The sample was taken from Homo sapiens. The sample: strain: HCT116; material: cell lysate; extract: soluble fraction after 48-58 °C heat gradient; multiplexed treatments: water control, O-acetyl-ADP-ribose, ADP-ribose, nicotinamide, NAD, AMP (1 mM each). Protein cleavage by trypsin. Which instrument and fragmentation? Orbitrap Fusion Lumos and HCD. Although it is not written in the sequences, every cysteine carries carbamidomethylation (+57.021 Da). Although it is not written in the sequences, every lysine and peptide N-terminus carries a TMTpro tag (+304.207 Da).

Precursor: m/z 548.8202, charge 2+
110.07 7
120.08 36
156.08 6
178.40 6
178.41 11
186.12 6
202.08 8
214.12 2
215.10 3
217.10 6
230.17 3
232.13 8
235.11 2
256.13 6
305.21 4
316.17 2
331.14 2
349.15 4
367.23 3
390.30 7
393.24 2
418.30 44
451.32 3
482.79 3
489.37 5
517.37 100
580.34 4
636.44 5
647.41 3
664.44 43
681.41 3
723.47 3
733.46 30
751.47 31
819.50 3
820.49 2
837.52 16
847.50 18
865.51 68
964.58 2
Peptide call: LVFSNVN (firm, 99%)
Modifications: only the fixed ones
Formula: C44[13C]7H82N10[15N]2O14
Share of listed intensity explained: 86%
Bond coverage: 6 of 6
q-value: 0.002
Precursor neutral mass: 1095.626 Da
Termini: one end was not made by the enzyme
Order not fixed by the main ion series: none
Fragment assignments: y2 +VN (232.13) | b1 +L (418.30) | b2 +V (517.37) | b3 +F (664.44) | b4 +S (751.47) | b5 +N (865.51) | b6 +V (964.58) | y2-H2O (214.12) | y2-NH3 (215.10) | b4-H2O (733.46) | b5-H2O (847.50) | a1 (390.30) | a2 (489.37) | a3 (636.44) | a4 (723.47) | a5 (837.52) | internal SN (202.08) | internal FS-H2O (217.10) | internal FS (235.11) | internal FSN-H2O (331.14) | internal FSN (349.15) | immonium F (120.08) | cleaved tag (305.21)